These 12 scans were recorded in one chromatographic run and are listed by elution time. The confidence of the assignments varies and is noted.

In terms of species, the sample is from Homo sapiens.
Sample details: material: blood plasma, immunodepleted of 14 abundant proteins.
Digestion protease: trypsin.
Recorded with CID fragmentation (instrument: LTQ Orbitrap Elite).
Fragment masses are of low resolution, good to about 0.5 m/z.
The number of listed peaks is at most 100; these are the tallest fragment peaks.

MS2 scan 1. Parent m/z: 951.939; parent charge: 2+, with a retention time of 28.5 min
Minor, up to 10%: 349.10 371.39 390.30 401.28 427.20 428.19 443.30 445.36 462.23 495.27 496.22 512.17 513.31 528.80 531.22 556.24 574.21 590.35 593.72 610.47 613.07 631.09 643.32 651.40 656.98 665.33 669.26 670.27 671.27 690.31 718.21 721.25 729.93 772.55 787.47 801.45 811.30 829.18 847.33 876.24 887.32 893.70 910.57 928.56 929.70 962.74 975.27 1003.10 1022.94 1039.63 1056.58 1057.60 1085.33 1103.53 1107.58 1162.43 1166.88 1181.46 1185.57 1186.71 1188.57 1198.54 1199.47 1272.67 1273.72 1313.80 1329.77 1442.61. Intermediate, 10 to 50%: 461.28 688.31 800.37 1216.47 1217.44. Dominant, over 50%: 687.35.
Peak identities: y4 461.28 | y5 590.35 | y6 687.35 | y7 800.37 | y8 928.56 | y9 1056.58 | y10 1185.57 | y12++ 665.33 | y13++ 729.93 | y14++ 787.47 | b5 574.21 | b6 631.09 | b7 718.21 | b11 1216.47 | b13 1442.61 | y6-NH3 670.27 | y8-H2O 910.57 | y9-NH3 1039.63 | b4-H2O 427.20 | b8-H2O 829.18 | b11-H2O 1198.54 | a11 1188.57 | b4-H2O 13C 428.19 | y4 13C 462.23 | y6-NH3 13C 671.27 | y6 13C 688.31 | y7 13C 801.45 | y8 13C 929.70 | y9 13C 1057.60 | y10 13C 1186.71 | b11 13C 1217.44
Possible identities:
1. (fo)-ATEDEGSEQKIPEATNR 90%
Modifications: formylation on the N-terminus; Backbone bonds with an ion: 11 of 16; Protein's organism: Homo sapiens

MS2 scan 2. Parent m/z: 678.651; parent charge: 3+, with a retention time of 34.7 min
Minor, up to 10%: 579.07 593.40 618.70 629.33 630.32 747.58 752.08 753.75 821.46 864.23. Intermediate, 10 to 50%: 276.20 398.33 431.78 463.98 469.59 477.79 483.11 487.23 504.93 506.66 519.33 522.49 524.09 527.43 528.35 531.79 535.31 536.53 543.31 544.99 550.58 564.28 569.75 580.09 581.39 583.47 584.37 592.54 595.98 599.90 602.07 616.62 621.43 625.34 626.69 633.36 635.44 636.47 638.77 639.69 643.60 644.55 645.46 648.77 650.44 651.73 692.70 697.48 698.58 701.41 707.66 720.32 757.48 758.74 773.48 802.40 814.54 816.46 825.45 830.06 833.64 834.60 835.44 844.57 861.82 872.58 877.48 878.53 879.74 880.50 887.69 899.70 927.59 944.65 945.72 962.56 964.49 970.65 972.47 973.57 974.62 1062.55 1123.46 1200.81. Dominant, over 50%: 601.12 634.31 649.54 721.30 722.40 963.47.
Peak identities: y2 276.20 | y4 519.33 | y5 634.31 | y6 721.30 | y8 963.47 | y9 1062.55 | y9++ 531.79 | y10++ 595.98 | b6 629.33 | b7 757.48 | b8 844.57 | b9 972.47 | b10++ 536.53 | b11++ 601.12 | b14++ 758.74 | b16++ 879.74 | b17++ 944.65 | y5 13C 635.44 | y6 13C 722.40 | y8 13C 964.49
Possible identities:
1. IHSGSFQSQVELSN(deam)DQEK 85%
2. none of these 15%
Modifications: deamidation on N14; Backbone bonds with an ion: 11 of 17; Protein's organism: Homo sapiens

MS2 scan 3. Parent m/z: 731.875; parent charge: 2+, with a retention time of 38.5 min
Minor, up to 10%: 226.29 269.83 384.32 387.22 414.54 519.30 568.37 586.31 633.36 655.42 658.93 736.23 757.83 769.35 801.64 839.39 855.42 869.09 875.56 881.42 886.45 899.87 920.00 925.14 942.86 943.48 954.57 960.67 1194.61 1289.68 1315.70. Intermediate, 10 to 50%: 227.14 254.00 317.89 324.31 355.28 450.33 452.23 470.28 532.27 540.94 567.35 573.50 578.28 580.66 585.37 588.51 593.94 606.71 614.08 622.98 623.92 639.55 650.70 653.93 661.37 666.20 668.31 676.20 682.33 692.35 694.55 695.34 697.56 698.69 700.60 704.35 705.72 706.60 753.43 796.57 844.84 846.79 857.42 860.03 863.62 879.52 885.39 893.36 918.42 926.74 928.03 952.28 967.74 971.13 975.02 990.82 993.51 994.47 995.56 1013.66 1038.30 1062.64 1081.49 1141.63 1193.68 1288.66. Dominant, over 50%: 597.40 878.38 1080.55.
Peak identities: y3 450.33 | y4 578.28 | y6 878.38 | y7 993.51 | y8 1080.55 | y8++ 540.94 | y9 1193.68 | y9++ 597.40 | y10++ 653.93 | b4 470.28 | b5 585.37 | b7 885.39 | b9 1141.63 | b10 1288.66 | b4-H2O 452.23 | b5-H2O 567.35 | a3 355.28 | b5 13C 586.31 | y6 13C 879.52 | b7 13C 886.45 | y7 13C 994.47 | y8 13C 1081.49 | y9 13C 1194.61
Possible identities:
1. (fo)-KIISDYHQQFR 70%
2. K(fo)IISDYHQQFR 20%
The doubt is over which residue is modified.
Protein's organism: Homo sapiens

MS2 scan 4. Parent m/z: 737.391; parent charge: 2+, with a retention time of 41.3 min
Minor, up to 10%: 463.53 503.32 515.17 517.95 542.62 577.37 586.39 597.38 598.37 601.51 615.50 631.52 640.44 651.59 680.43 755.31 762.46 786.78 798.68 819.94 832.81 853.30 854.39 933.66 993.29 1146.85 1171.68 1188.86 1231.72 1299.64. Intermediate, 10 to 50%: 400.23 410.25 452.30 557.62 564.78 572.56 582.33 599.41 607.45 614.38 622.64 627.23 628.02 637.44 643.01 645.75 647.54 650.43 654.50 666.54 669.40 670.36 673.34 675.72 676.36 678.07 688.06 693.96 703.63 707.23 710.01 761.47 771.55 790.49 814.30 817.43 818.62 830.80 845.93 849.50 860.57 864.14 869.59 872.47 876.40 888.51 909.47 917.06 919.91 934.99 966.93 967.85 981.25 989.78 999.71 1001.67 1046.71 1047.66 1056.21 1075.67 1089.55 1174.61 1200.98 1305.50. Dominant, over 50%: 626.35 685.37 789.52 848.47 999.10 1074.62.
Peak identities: none made
Possible identities: no peptide assigned

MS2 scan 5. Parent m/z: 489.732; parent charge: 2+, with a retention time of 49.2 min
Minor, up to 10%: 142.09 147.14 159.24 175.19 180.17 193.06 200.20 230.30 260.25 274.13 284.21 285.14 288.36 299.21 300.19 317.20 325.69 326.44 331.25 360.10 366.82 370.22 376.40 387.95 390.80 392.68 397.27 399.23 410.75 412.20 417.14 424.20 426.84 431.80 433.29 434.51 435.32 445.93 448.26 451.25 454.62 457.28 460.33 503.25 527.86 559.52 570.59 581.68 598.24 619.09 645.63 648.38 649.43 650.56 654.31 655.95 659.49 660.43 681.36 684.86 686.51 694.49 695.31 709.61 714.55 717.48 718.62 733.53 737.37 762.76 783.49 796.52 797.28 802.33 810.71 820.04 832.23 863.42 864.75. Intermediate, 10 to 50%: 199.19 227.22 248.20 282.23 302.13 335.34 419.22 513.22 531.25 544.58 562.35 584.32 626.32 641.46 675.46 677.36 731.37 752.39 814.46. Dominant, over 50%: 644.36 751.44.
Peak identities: y1 147.14 | y2 248.20 | y3 335.34 | y4 448.26 | y5 562.35 | y6 677.36 | y7++ 419.22 | b1 142.09 | b2 302.13 | b3 417.14 | b4 531.25 | b5 644.36 | b6 731.37 | y3-H2O 317.20 | y6-NH3 660.43 | b2-H2O 284.21 | b3-H2O 399.23 | b4-H2O 513.22 | b5-H2O 626.32 | b7-H2O 814.46 | a2 274.13
Possible identities:
1. (fo)-LC(cam)DNLSTK 90%
Modifications: formylation on the N-terminus and carbamidomethylation on C2; Backbone bonds with an ion: 7 of 7

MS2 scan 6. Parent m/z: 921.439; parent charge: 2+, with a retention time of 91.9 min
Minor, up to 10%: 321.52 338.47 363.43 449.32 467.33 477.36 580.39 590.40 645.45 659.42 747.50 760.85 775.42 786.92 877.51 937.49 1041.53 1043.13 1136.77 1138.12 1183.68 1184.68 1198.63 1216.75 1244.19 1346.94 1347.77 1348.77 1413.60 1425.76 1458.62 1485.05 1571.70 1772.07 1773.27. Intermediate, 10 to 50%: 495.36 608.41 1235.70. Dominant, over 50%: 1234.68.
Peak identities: y2 338.47 | y5 659.42 | y7 937.49 | y10 1234.68 | y11 1347.77 | b4 495.36 | b5 608.41 | b10 1183.68 | y10-H2O 1216.75 | b4-H2O 477.36 | b5-H2O 590.40 | a4 467.33 | b10 13C 1184.68 | y10 13C 1235.70 | y11 13C 1348.77
Possible identities:
1. (fo)-ELSHLPSLYDYSAYR 80%
2. none of these 20%

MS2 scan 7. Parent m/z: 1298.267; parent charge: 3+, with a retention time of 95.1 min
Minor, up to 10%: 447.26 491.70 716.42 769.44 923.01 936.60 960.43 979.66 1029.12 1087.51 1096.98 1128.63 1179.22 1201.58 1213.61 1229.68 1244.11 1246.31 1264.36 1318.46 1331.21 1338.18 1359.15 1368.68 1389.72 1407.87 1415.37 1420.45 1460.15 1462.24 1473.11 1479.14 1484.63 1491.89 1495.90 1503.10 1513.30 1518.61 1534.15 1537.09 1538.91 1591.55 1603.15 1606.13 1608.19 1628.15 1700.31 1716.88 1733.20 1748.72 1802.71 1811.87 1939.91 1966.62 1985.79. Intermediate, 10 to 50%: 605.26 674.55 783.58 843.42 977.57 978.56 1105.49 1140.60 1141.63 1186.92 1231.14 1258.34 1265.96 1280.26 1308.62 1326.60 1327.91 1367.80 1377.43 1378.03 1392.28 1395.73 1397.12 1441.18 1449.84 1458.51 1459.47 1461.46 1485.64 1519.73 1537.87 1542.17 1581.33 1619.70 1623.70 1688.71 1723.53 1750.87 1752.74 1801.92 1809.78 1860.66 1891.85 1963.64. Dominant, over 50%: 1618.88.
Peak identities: y7 783.58 | y9 977.57 | y10 1140.60 | y12 1326.60 | y17++ 936.60 | y23++ 1244.11 | y29++ 1542.17 | y30++ 1623.70 | b14 1519.73 | b16 1748.72 | b21++ 1105.49 | b26++ 1377.43 | b27++ 1458.51 | y9-NH3 960.43 | y12-H2O 1308.62 | y32-H2O++ 1700.31 | b27-H2O++ 1449.84 | b31-H2O++ 1618.88 | b25++ or y25-NH3++ 1327.91 | y33++ or y16-H2O 1752.74 | y9 13C 978.56 | y10 13C 1141.63
Possible identities:
1. C(cam)VESTAYC(cam)GPPPSINN(deam)GDTTSFPLSVYPPGSTVTYR 65%
2. C(cam)VESTAYC(cam)GPPPSIN(deam)NGDTTSFPLSVYPPGSTVTYR 10%
3. C(cam)VESTAYC(cam)GPPPSINNGDTTSFPLSVYPPGSTVTYR selected as M+1 5%
4. none of these 20%

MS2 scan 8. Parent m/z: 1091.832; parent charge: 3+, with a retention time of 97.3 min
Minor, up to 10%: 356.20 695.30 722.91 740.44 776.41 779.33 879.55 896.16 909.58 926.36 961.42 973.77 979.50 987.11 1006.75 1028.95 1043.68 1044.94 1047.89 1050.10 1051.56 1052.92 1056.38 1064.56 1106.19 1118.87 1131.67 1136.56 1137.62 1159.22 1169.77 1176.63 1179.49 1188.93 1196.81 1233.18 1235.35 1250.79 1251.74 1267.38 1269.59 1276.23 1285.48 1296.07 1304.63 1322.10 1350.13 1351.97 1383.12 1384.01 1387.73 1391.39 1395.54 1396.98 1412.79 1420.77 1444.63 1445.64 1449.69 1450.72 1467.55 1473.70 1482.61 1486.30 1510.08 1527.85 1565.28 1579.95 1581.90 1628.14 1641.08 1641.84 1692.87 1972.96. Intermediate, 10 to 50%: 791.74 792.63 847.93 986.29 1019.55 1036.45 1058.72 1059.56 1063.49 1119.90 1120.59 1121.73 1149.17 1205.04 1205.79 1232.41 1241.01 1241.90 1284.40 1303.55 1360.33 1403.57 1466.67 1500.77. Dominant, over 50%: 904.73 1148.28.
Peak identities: y6 740.44 | y8 1063.49 | y9 1176.63 | y11 1387.73 | y12 1444.63 | y12++ 722.91 | y13 1581.90 | y13++ 791.74 | y14++ 847.93 | y15++ 904.73 | y16++ 986.29 | y19++ 1119.90 | y20++ 1148.28 | y21++ 1205.04 | y22++ 1241.01 | y23++ 1284.40 | y25++ 1403.57 | b10 979.50 | b11 1036.45 | b14 1303.55 | b15 1466.67 | b16 1579.95 | b17 1692.87 | b22++ 1106.19 | b8-H2O 776.41 | b10-H2O 961.42 | y8 13C 1064.56 | b14 13C 1304.63 | y12 13C 1445.64 | b15 13C 1467.55
Possible identities:
1. SLGPNSC(triox)SANGPGLYLIHGPNLYC(cam)YSDVEK 80%
2. none of these 20%

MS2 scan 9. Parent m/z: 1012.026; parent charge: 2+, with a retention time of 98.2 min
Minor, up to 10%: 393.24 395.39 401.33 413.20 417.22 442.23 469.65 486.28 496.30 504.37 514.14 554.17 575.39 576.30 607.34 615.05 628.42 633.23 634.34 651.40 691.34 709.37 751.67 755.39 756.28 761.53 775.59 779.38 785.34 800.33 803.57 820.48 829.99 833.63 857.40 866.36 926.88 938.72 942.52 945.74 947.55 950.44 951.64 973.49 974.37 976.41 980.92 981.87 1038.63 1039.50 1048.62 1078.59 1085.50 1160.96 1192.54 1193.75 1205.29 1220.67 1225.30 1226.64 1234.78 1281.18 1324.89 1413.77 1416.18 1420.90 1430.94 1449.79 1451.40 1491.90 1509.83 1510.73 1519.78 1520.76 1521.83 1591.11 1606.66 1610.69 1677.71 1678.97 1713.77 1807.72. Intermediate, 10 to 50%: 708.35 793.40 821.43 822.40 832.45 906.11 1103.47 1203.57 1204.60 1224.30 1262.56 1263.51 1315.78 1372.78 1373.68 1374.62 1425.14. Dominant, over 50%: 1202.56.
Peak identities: y4 417.22 | y5 504.37 | y6 575.39 | y7 761.53 | y8 832.45 | y11 1202.56 | y12 1315.78 | y13 1372.78 | y14 1509.83 | y15 1610.69 | y17++ 906.11 | b4 413.20 | b6 651.40 | b7 708.35 | b8 821.43 | b10 1078.59 | b12 1262.56 | b14 1519.78 | b16 1677.71 | b4-H2O 395.39 | b5-H2O 496.30 | b6-H2O 633.23 | b8-H2O 803.57 | a8 793.40 | b6-H2O 13C 634.34 | b7 13C 709.37 | b8 13C 822.40 | y8 13C 833.63 | y11 13C 1203.57 | y13 13C 1373.68 | y14 13C 1510.73 | b14 13C 1520.76
Possible identities:
1. (fo)-LAVTTHGLPC(cam)LAWASAQAK 85%
2. none of these 15%
Modifications: formylation on the N-terminus and carbamidomethylation on C10; Backbone bonds with an ion: 13 of 18; Protein's organism: Homo sapiens

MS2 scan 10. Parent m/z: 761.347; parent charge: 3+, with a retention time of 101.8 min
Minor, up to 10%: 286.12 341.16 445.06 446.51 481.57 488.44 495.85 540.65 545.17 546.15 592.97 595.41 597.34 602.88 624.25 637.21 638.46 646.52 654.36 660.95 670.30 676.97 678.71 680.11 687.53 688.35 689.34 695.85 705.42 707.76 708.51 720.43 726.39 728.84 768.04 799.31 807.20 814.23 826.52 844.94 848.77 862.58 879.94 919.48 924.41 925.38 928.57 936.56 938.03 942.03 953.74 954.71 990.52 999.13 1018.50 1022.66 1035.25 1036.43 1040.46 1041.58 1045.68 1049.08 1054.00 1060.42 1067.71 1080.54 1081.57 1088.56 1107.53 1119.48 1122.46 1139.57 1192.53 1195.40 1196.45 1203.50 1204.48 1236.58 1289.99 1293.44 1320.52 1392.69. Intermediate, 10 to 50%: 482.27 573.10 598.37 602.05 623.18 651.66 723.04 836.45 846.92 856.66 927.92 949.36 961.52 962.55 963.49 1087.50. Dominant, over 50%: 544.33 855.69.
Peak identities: y8 990.52 | y9 1087.50 | y9++ 544.33 | y10++ 602.05 | y15++ 855.69 | y16++ 919.48 | b4 445.06 | b5 573.10 | b6 670.30 | b10 1080.54 | b11 1195.40 | b11++ 598.37 | b9-H2O 949.36 | y15-NH3++ or y15-H2O++ 846.92 | y9 13C 1088.56
Possible identities:
1. C(pyrocam)ADDQPPSILDPPDQVQFEK 35%
2. none of these 65%

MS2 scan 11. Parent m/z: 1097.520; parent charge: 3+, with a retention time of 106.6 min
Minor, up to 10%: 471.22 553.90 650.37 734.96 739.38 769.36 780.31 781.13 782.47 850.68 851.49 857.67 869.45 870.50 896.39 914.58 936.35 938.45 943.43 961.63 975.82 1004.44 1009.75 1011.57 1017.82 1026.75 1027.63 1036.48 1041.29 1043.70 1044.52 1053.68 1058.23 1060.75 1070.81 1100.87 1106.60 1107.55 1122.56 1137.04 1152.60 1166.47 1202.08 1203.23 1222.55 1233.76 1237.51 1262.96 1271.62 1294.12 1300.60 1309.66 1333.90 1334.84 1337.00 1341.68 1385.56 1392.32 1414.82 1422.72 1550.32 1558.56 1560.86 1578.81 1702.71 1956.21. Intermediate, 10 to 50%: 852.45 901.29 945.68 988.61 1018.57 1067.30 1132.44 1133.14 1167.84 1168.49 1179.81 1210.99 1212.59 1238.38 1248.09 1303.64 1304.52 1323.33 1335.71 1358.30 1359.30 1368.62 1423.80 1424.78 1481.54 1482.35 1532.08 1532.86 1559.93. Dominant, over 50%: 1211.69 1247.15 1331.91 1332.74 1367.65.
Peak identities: y6 769.36 | y9 1106.60 | y9++ 553.90 | y12 1422.72 | y15++ 901.29 | y17++ 1018.57 | y19++ 1132.44 | y20++ 1168.49 | y21++ 1211.69 | y22++ 1247.15 | y23++ 1303.64 | y24++ 1331.91 | y25++ 1367.65 | y27++ 1481.54 | y28++ 1532.08 | b9 869.45 | b11 1027.63 | y24-H2O++ 1323.33 | b9-NH3 852.45 | b10-H2O 938.45 | b12-H2O 1122.56 | b9 13C 870.50 | y9 13C 1107.55
Possible identities:
1. LNTDIAGLASAIDM(ox)STN(deam)YNSDSLHFSNVFR 45%
2. LNTDIAGLASAIDM(ox)STNYNSDSLHFSN(deam)VFR 20%
3. LNTDIAGLASAIDM(ox)STNYN(deam)SDSLHFSNVFR 10%
4. none of these 25%
The doubt is over which residue is modified.

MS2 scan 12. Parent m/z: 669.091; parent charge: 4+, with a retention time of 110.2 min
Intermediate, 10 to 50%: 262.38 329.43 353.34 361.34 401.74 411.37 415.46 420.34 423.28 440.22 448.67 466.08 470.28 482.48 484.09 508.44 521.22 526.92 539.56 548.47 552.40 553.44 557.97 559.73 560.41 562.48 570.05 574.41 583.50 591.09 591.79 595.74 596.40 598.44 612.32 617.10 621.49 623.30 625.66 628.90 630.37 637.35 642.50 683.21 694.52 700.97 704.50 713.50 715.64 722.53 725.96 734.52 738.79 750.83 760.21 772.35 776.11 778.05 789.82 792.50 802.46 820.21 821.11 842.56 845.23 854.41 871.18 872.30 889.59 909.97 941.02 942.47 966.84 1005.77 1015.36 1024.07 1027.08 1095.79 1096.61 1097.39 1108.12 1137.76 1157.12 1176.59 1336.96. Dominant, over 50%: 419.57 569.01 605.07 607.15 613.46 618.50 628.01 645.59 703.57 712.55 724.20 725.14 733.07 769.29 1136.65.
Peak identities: y2 262.38 | y3 361.34 | y5 574.41 | y6 645.59 | y7 792.50 | y8 889.59 | y14++ 789.82 | y18++ 1027.08 | b4 508.44 | b5 621.49 | b6 722.53 | b7++ 419.57 | b9++ 548.47 | b10++ 605.07 | b12++ 712.55 | b13++ 769.29 | b14++ 842.56 | b15+++ 595.74 | b17++ 1015.36 | b20++ 1157.12 | b12-H2O++ 703.57 | a6 694.52 | y15++ or y22+++ 854.41
Possible identities:
1. LKHELTDEELQSLFTN(-nh3)FANVVDK 70%
2. none of these 30%